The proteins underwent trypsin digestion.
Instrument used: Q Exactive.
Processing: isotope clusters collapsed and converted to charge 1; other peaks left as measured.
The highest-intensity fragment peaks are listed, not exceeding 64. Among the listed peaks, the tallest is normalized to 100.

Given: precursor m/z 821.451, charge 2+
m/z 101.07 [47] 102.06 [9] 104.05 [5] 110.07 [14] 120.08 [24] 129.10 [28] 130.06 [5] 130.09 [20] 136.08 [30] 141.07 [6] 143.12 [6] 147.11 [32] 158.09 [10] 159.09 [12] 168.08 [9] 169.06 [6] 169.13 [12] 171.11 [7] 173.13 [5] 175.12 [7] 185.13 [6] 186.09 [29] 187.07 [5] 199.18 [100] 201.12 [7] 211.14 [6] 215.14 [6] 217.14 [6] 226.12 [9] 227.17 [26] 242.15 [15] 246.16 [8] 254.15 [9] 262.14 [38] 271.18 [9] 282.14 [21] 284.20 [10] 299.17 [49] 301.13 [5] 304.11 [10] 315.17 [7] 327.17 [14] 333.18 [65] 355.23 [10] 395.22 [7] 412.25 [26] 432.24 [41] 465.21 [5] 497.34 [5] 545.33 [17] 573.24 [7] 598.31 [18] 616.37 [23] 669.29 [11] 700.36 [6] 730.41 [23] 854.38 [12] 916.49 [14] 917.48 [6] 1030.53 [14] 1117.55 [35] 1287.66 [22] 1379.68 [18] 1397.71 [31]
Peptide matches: {"LIQGLSNWNALVADK": "possible, 50%", "LLQGLSNWNALVADK": "possible, 50%"}
Observed mass: 1640.887 Da
What each peak is (first sequence): 147.11 -> y1, 262.14 -> y2, 333.18 -> y3, 432.24 -> y4, 545.33 -> y5, 616.37 -> y6, 730.41 -> y7, 916.49 -> y8, 1030.53 -> y9, 1117.55 -> y10, 1287.66 -> y12, 227.17 -> b2, 355.23 -> b3, 412.25 -> b4, 129.10 -> y1-H2O, 130.09 -> y1-NH3, 315.17 -> y3-H2O, 1397.71 -> y13-H2O, 395.22 -> b4-NH3, 199.18 -> a2, 143.12 -> internal GL-CO, 158.09 -> internal QG-CO, 171.11 -> internal GL, 173.13 -> internal LS-CO, 185.13 -> internal AL, 186.09 -> internal QG, 187.07 -> internal AD, 201.12 -> internal LS, 242.15 -> internal IQ, 284.20 -> internal ALV, 299.17 -> internal IQG, 301.13 -> internal NW, 101.07 -> immonium Q, 159.09 -> immonium W